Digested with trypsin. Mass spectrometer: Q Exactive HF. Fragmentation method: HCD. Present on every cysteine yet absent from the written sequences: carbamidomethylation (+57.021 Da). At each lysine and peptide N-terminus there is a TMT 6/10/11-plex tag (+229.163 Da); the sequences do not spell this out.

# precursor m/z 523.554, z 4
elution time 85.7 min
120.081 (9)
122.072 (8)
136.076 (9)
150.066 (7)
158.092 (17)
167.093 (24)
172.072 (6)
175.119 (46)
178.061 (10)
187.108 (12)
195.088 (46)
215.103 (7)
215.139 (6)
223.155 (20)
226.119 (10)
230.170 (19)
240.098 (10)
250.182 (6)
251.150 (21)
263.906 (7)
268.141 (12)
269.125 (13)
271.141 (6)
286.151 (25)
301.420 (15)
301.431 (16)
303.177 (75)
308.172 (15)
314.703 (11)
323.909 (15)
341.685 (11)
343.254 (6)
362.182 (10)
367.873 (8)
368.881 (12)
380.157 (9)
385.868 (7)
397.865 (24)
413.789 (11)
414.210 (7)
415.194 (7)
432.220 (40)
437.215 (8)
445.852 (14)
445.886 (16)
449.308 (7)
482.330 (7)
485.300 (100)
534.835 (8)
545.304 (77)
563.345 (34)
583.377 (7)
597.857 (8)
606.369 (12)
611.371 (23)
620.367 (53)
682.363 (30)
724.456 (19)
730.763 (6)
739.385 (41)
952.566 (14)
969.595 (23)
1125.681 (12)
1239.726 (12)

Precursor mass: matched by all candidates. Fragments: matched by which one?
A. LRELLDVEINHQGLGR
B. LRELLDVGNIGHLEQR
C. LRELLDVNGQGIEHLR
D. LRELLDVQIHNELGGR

B fits best. The counts of b and y ions that match are 7 for A, 17 for B, 9 for C and 7 for D.

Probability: 99%
Peak identities: 175.119 y1, 303.177 y2, 432.220 y3, 545.304 y4, 682.363 y5, 341.685 y5 2+, 739.385 y6, 343.254 b1, 250.182 b2 2+, 314.703 b3 2+, 969.595 b6, 485.300 b6 2+, 534.835 b7 2+, 1125.681 b8, 563.345 b8 2+, 1239.726 b9, 620.367 b9 2+, 158.092 y1-NH3, 286.151 y2-NH3, 414.210 y3-H2O, 415.194 y3-NH3, 482.330 b2-NH3, 611.371 b3-NH3, 724.456 b4-NH3, 952.566 b6-NH3, 167.093 int. GH-CO, 172.072 int. GN, 187.108 int. DV-CO, 195.088 int. GH, 215.103 int. DV, 223.155 int. HL-CO, 251.150 int. HL, 271.141 int. VGN, 308.172 int. IGH, 437.215 int. GHLE, 230.170 tag ion